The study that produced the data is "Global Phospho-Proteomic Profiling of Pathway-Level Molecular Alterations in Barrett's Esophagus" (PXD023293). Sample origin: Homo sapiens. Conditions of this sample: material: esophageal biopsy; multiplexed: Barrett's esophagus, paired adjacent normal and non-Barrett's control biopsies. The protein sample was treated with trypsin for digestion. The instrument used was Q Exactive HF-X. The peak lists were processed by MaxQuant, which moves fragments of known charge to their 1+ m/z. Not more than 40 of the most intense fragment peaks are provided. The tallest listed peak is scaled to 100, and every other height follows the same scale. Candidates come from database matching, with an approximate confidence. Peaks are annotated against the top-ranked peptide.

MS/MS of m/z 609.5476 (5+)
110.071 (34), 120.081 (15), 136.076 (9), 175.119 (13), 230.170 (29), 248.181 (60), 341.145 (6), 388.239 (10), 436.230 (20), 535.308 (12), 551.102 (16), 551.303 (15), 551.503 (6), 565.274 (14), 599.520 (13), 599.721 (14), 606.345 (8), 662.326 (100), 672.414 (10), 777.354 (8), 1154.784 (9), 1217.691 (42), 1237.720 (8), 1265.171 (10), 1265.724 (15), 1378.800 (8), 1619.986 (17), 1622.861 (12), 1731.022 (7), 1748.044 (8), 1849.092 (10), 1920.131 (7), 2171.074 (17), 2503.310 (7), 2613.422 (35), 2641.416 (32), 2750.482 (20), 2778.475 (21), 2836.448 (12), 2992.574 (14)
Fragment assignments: y11 at 1619.986 | y12 at 1748.044 | y13 at 1849.092 | y14 at 1920.131 | b4 at 672.414 | y12-NH3 at 1731.022 | Y immonium at 136.076 | whole tag at 230.170
Match: (+229.16)-LVTEMGTYATQSALSSSRPTK(+229.16)K(+229.16)
How sure: 60%
Observed mass: 3042.702 Da